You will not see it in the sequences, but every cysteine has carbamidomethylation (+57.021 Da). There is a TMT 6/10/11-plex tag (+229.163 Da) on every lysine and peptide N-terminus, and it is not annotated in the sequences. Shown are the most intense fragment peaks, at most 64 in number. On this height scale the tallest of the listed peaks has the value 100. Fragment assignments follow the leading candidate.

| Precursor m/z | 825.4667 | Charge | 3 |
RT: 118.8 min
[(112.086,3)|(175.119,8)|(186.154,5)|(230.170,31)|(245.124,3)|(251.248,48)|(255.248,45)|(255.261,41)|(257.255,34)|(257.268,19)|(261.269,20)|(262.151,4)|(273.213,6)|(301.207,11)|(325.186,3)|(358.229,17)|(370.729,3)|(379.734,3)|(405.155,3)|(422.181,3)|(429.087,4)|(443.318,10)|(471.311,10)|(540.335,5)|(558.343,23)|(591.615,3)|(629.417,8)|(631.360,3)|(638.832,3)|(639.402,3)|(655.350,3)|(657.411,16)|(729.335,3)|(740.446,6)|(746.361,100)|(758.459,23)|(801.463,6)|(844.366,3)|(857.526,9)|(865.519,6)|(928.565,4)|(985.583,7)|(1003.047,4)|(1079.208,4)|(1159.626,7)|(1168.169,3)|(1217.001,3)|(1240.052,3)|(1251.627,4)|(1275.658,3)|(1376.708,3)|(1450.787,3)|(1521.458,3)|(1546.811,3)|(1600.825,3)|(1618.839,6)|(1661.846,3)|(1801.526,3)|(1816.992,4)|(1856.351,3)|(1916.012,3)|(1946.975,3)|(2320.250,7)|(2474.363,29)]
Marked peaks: 175.12: y(1) +R, 262.15: y(2) +S, 422.18: y(3) +C, 746.36: y(6) +PVQ, 1275.66: y(9) +GKD, 1376.71: y(10) +T, 1546.81: y(12) +GL, 301.21: b(1) +A, 358.23: b(2) +G, 471.31: b(3) +I, 558.34: b(4) +S, 657.41: b(5) +V, 758.46: b(6) +T, 857.53: b(7) +V, 928.57: b(8) +A, 985.58: b(9) +G, 245.12: y(2)-17, 405.16: y(3)-17, 729.34: y(6)-17, 844.37: y(7)-17, 1600.83: y(13)-17, 540.34: b(4)-18, 639.40: b(5)-18, 740.45: b(6)-18, 273.21: a(1), 443.32: a(3), 629.42: a(5), 2474.36: precursor, 325.19: internal-PVQ, 631.36: internal-TGKD, 112.09: R-17 immonium, 230.17: cleaved tag
Likeliest peptide: AGISVTVAGLTGKDPVQCSR - 99%
Modified residues: only the fixed ones; Calculated monoisotopic mass: 2473.3728 Da; Precursor mass error: +2.2 ppm; Explained intensity: 55%; Bond coverage: 15 of 19; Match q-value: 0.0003; Source protein: protein deglycase (A0A3Q2CVU6); Protein positions: 29-48; Protein's organism: Cyprinodon variegatus; Order not fixed by the main ion series: G12-D14, P15-Q17

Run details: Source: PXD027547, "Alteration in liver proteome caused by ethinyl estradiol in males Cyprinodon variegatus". This one is from Cyprinodon variegatus. Conditions of this sample: run type: fraction series; material: liver; sex: male; TMT mix: 5 ethinyl estradiol 100 ng/L pools and 5 solvent control (DMSO) pools; time: 7 days exposure. The sample was digested using trypsin. Acquisition instrument: LTQ Orbitrap Elite.